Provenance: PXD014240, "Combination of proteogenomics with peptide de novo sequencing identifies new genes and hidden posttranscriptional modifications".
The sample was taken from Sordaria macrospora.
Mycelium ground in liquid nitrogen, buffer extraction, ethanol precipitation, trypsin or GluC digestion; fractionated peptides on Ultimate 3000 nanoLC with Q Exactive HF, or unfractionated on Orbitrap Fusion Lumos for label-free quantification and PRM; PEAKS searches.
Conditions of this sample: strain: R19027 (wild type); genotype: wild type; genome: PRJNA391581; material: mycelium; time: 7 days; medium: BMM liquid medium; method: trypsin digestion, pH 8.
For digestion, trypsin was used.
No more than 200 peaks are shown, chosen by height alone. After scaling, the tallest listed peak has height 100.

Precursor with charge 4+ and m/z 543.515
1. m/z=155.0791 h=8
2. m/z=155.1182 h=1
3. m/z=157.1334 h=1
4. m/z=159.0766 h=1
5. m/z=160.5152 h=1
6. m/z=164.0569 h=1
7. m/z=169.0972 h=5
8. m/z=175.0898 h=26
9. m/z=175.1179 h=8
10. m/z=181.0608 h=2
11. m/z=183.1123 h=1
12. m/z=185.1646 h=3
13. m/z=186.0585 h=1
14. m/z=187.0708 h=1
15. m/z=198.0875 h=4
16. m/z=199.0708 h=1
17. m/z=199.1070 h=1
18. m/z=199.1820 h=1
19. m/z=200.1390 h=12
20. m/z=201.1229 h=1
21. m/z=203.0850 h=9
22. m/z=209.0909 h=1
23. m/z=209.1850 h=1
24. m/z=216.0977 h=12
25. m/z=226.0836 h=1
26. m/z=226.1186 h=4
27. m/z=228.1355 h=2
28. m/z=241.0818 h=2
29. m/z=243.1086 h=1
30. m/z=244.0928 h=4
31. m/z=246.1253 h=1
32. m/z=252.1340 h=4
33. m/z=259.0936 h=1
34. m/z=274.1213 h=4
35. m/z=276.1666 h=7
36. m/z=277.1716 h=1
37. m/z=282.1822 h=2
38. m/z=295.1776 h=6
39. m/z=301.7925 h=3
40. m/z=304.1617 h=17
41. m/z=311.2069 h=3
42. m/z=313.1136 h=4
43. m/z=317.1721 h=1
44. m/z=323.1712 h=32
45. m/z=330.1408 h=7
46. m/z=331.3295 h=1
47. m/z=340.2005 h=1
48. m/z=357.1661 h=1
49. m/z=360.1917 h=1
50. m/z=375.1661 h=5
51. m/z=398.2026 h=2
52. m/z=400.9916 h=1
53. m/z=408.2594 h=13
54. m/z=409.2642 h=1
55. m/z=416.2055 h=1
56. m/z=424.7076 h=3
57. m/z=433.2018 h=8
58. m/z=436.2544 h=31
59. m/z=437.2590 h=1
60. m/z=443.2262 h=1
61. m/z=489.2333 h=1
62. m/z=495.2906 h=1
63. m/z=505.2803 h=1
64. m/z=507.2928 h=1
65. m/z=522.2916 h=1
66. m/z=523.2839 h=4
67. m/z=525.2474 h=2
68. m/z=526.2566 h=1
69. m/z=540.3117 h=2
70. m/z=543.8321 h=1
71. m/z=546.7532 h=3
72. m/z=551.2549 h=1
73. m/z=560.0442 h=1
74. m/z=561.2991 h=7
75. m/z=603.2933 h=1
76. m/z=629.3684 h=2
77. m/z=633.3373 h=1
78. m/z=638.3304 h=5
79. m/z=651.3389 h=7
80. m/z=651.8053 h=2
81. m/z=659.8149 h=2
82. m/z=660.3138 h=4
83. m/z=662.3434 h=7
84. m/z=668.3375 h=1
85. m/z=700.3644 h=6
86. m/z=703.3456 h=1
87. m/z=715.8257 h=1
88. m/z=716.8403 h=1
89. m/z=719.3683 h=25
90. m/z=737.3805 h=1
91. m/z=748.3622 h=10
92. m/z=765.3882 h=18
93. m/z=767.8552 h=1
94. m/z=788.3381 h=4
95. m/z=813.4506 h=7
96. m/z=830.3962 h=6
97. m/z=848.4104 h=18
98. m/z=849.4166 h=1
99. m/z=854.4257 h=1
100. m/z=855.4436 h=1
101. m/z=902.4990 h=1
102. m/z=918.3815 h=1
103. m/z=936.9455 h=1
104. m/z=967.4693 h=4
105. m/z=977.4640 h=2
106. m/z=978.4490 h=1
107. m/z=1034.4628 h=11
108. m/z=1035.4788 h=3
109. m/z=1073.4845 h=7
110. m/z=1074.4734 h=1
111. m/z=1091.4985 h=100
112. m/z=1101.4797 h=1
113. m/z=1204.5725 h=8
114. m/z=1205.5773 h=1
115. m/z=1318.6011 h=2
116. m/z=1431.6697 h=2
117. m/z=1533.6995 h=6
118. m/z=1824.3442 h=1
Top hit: AMPGPAISQNIGGEEGTKEER, probability 0.99
PTMs: none
Chemical formula: C89H147N27O34S
Intensity explained: 71%
Observed mass: 2170.031 Da
Assignments: 159.0766 [int. GT] | 169.0972 [int. PA] | 175.0898 [a2] | 175.1179 [y1] | 183.1123 [int. IS-H2O] | 187.0708 [int. GE] | 198.0875 [int. SQ-H2O] | 200.1390 [int. NI-CO] | 201.1229 [int. IS] | 203.0850 [b2] | 216.0977 [int. SQ] | 226.0836 [int. GGE-H2O] | 226.1186 [int. GPA] | 228.1355 [int. NI] | 241.0818 [int. EE-H2O] | 243.1086 [int. QN] | 244.0928 [int. GGE] | 252.1340 [int. PGP] | 259.0936 [int. EE] | 282.1822 [int. PAI] | 304.1617 [y2] | 323.1712 [int. PGPA] | 330.1408 [int. SQN] | 360.1917 [y6 2+] | 424.7076 [y7 2+] | 433.2018 [y3] | 436.2544 [int. PGPAI] | 437.2590 [int. PGPAI isotope] | 443.2262 [int. ISQN] | 489.2333 [y8 2+] | 523.2839 [int. PGPAIS] | 525.2474 [b6] | 561.2991 [y4] | 638.3304 [b7] | 659.8149 [y12 2+] | 662.3434 [y5] | 719.3683 [y6] | 830.3962 [y7-H2O] | 848.4104 [y7] | 849.4166 [y7 isotope] | 967.4693 [b10] | 977.4640 [y8] | 1034.4628 [y9] | 1073.4845 [y10-H2O] | 1074.4734 [y10-NH3] | 1091.4985 [y10] | 1204.5725 [y11] | 1205.5773 [y11 isotope] | 1318.6011 [y12] | 1533.6995 [y14]